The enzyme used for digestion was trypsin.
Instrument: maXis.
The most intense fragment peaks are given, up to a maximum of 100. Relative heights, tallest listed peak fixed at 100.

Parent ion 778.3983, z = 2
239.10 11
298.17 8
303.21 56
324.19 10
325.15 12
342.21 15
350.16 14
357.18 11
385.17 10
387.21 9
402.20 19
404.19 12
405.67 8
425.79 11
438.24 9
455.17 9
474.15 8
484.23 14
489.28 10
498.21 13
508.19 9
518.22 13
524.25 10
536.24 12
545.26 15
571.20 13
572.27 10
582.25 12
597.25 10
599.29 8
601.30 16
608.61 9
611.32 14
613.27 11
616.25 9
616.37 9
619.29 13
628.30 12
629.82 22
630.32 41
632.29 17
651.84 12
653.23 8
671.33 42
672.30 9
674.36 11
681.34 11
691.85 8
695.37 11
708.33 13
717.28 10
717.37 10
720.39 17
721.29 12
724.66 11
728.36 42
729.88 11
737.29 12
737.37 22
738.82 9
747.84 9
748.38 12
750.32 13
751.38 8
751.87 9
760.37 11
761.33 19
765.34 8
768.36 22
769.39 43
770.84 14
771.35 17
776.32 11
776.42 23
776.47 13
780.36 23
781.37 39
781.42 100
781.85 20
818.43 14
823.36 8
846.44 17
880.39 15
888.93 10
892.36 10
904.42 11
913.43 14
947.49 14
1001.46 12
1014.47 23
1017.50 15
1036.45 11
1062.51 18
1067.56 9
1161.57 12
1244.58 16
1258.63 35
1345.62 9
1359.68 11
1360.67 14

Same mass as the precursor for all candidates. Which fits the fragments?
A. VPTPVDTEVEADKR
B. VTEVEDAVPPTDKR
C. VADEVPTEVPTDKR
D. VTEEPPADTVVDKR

A
How many b and y ions does each candidate match? 10 for A, 1 for B, 1 for C and 1 for D.

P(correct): 0.99
Identified fragments: b3 = 298.17, y2 = 303.21, y4 = 489.28, y5-NH3 = 601.30, y11^2+ = 629.82, y12-H2O^2+ = 671.33, precursor-H2O^2+ = 769.39, y7 = 846.44, y8 = 947.49, y9 = 1062.51, y10 = 1161.57, y11 = 1258.63, y12 = 1359.68